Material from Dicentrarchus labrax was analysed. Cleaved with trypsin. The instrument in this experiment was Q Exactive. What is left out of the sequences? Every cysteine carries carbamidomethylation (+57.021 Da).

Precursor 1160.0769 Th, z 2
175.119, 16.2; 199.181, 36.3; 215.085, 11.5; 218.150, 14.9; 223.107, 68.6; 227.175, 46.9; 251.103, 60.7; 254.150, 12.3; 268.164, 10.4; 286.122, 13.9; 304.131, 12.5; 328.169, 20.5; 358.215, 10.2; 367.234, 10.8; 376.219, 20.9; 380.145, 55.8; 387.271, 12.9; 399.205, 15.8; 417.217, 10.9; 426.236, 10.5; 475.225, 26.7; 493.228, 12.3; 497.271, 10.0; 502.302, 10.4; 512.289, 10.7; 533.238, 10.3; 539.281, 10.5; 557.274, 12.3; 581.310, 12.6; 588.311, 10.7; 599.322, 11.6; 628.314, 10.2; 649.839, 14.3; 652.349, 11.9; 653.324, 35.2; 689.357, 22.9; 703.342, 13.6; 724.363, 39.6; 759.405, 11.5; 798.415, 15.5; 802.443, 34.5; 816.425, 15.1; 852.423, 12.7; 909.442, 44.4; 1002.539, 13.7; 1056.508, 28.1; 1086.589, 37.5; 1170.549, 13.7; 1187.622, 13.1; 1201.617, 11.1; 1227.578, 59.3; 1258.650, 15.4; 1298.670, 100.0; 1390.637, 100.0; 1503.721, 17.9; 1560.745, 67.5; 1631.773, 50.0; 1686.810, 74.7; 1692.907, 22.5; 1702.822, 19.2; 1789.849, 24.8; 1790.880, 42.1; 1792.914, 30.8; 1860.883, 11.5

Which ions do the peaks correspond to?
y2 +AK at 218.150 | y4 +SA at 376.219 | y5 +Y at 539.281 | y6 +N at 653.324 | y7 +A at 724.363 | y8 +Q at 852.423 | y9 +G at 909.442 | y10 +F at 1056.508 | y11 +N at 1170.549 | y12 +G at 1227.578 | y13 +Y at 1390.637 | y14 +I at 1503.721 | y15 +G at 1560.745 | y16 +A at 1631.773 | y17 +A at 1702.822 | y18 +S at 1789.849 | y19 +A at 1860.883 | b2 +II at 227.175 | b3 +M at 358.215 | b8 at 759.405 | b9 +G at 816.425 | b5-H2O at 512.289 | b6-H2O at 599.322 | b9-H2O at 798.415 | a2 at 199.181 | int. YS-CO at 223.107 | int. YS at 251.103 | int. MTA-H2O at 286.122 | int. MTA at 304.131 | int. IMTA at 417.217

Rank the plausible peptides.
IIMTASAAGIYGNFGQANYSAAK
Confidence: 99%

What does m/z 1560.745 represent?
At m/z 1560.745: y15, corresponding to the last 15 residues (GIYGNFGQANYSAAK), charge 1+.

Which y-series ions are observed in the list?
y2, y4, y5, y6, y7, y8, y9, y10, y11, y12, y13, y14, y15, y16, y17, y18 and y19.

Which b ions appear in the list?
b2, b3, b8 and b9.

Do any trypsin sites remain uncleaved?
No.